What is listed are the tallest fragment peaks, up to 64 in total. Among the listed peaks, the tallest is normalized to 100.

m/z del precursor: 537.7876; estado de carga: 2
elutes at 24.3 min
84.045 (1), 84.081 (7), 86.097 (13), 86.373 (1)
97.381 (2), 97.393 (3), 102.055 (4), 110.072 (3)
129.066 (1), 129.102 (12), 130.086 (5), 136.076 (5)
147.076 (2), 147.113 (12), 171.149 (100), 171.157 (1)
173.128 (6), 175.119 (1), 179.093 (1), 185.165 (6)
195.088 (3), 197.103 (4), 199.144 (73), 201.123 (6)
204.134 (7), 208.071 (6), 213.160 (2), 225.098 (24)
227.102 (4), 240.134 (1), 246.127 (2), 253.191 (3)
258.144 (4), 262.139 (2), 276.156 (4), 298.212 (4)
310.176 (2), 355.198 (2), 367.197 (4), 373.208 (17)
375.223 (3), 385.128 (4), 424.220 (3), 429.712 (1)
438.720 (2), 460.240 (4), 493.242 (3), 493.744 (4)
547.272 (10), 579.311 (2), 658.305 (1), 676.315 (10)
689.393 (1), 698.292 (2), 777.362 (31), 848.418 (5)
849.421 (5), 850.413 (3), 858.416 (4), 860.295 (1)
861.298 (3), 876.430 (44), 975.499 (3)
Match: VVVTESSPEK (firm, 99%)
PTMs: none | Error: +0.2 ppm | Bond coverage: 9 of 9 | Protein match: Class II aldolase/adducin N-terminal domain-containing protein (PLOB_00030445, A0ABN8NVV3) | Position in protein: 479-488 | Protein's organism: Porites lobata | Order taken from the database: none
Fragment assignments: y1 at 147.11; y2 at 276.16; y3 at 373.21; y4 at 460.24; y5 at 547.27; y6 at 676.32; y7 at 777.36; y8 at 876.43; y8²⁺ at 438.72; y9 at 975.50; b2 at 199.14; b3 at 298.21; y1-H2O at 129.10; y1-NH3 at 130.09; y2-H2O at 258.14; y3-H2O at 355.20; y6-H2O at 658.31; y8-H2O at 858.42; y8-H2O²⁺ at 429.71; a2 at 171.15; internal-VT-CO at 173.13; internal-VT at 201.12; internal-PE at 227.10; immonium E-H2O at 84.05; immonium K-NH3 at 84.08; immonium E at 102.06
Likely also present: SHC(cam)IAEVEK (2+, m/z 536.76): b2 at 225.10; y3 at 375.22; b3 at 385.13; b6 at 698.29; y7 at 848.42

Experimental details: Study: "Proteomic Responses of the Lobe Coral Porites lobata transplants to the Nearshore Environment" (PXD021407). This sample is of Porites lobata origin. Sample conditions: material: coral fragment; extract: host S9 post-mitochondrial protein fraction, tryptic digest. Digest: trypsin. Setup: Q Exactive, HCD.